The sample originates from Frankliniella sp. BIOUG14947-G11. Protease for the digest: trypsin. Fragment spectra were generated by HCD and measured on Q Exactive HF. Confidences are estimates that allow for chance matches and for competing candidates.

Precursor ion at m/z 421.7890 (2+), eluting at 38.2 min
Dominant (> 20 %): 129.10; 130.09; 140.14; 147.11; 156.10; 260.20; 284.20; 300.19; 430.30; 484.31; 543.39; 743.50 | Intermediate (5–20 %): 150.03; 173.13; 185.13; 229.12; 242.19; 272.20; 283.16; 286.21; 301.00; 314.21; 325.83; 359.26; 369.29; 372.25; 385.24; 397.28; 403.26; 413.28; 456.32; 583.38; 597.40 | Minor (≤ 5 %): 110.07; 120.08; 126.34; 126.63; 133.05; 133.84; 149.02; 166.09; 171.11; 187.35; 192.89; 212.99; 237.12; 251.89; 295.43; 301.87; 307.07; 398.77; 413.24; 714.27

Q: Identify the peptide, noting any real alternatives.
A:
  VK[Lactyl]LAVLK, highly likely

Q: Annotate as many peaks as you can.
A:
  147.11 y1
  260.20 y2
  359.26 y3
  430.30 y4
  543.39 y5
  272.20 y5++
  743.50 y6
  372.25 y6++
  300.19 b2
  413.28 b3
  484.31 b4
  583.38 b5
  129.10 y1-H2O
  130.09 y1-NH3
  242.19 y2-H2O
  283.16 b2-NH3
  456.32 a4
  171.11 int AV
  185.13 int LA
  284.20 int LAV
  286.21 int K[Lactyl]L-CO
  314.21 int K[Lactyl]L
  385.24 int K[Lactyl]LA
  397.28 int LAVL

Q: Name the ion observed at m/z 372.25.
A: m/z 372.25 is identified as y6++, representing the last 6 residues (KLAVLK), charge 2+.

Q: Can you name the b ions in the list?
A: b2, b3, b4 and b5.

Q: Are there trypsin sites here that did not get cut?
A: The peptide contains none.

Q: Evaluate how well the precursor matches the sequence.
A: The mass error is -0.3 ppm, as the calculated m/z is 421.7891.